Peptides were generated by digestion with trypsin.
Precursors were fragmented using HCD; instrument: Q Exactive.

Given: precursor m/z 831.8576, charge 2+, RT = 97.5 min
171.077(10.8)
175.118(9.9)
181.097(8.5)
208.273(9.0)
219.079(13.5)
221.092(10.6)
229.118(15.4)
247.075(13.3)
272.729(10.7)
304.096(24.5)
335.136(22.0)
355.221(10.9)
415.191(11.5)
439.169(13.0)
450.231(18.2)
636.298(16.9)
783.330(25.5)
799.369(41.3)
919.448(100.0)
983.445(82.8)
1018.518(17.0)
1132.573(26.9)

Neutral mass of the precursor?
M = (m/z − 1.00728) × 2 = 1661.701 Da.

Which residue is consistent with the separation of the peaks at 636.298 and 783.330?
gap=147.032; residue=methionine (M) with oxidation; residue mass=147.035

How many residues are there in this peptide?
Number of residues: 15.

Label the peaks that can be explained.
175.118 y1 | 219.079 a2 | 247.075 b2 | 304.096 b3 | 335.136 internal-GYN | 450.231 y4 | 636.298 y6 | 783.330 y7 | 919.448 y9-CH4SO | 983.445 y9 | 1018.518 y10-CH4SO

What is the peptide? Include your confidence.
DMGYNVSLM(ox)ADSTSR
Match probability: 0.99

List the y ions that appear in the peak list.
y1, y4, y6, y7 and y9.

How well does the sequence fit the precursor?
That is an error of -1.1 ppm, since the calculated m/z is 831.8585.

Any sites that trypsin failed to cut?
Zero missed sites.